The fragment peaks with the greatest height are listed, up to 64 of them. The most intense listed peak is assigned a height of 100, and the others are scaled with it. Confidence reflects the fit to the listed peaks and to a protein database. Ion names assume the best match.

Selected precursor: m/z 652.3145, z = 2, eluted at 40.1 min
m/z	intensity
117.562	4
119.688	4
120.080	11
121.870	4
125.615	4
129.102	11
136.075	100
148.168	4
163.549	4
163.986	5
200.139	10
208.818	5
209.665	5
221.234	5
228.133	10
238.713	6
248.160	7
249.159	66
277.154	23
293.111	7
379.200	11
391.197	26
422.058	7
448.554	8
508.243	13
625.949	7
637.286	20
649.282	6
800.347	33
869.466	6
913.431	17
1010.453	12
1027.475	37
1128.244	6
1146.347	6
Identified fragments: y2 = 248.160; y3 = 379.200; y4 = 508.243; y5 = 637.286; y6 = 800.347; y7 = 913.431; y8 = 1027.475; b2 = 277.154; b3 = 391.197; y1-18 = 129.102; y8-17 = 1010.453; a2 = 249.159; int LN-28 = 200.139; int LN = 228.133; int YE = 293.111; immonium Y = 136.075
Proposed peptide: YLNLYEEMTK
Estimated confidence: 99%
Theoretical neutral mass: 1302.6166 Da; Share of listed intensity explained: 79%; Bond coverage: 7 of 9; Species: Flavobacterium johnsoniae; Neutral mass: 1302.614 Da

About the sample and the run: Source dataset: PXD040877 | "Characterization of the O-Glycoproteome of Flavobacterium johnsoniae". Organism: Flavobacterium johnsoniae UW101. The sample: strain: UW101; extract: SDS-PAGE gel bands, trypsin digest. Protein cleavage by trypsin. The instrument used was Orbitrap Fusion Lumos.